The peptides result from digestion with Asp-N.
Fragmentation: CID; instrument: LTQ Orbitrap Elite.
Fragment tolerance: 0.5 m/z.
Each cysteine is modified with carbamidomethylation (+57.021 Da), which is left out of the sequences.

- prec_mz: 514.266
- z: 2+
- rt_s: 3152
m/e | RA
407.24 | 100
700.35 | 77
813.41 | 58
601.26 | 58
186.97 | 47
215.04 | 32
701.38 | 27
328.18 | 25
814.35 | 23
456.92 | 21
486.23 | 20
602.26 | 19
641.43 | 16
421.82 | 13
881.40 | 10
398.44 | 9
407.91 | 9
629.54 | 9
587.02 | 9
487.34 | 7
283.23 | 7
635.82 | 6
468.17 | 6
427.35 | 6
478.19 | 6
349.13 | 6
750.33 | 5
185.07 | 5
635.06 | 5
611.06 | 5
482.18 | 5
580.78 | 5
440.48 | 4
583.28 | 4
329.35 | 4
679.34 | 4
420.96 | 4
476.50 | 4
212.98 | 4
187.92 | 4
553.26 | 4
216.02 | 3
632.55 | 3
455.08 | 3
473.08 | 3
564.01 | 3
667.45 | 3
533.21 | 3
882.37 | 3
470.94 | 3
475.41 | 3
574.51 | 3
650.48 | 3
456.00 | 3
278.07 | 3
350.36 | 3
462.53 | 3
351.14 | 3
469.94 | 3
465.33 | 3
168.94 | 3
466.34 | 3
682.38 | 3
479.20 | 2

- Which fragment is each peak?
  278.07 [y2 +MK]; 349.13 [y3 +A]; 486.23 [y4 +H]; 601.26 [y5 +D]; 700.35 [y6 +V]; 813.41 [y7 +L]; 407.24 [y7 2+]; 456.92 [y8 2+ +V]; 215.04 [b2 +DV]; 328.18 [b3 +L]; 427.35 [b4 +V]; 679.34 [b6 +DH]; 750.33 [b7 +A]; 881.40 [b8 +M]; 583.28 [y5-H2O]; 682.38 [y6-H2O]; 398.44 [y7-H2O 2+]; 186.97 [a2]; 487.34 [y4 13C]; 602.26 [y5 13C]; 701.38 [y6 13C]; 814.35 [y7 13C]; 882.37 [b8 13C]

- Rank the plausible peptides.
  DVLVDHAMK
Estimated confidence: 99%

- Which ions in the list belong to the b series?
  b2, b3, b4, b6, b7 and b8.

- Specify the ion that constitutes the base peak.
  Ion y7 2+ is the peak at m/z 407.24: the last 7 residues (LVDHAMK), charge 2+.

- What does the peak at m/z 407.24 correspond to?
  The signal at m/z 407.24 is annotated y7 2+: the last 7 residues (LVDHAMK), charge 2+.

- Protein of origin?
  Alcohol dehydrogenase 4 (adh4, Q09669), residues 390 to 398.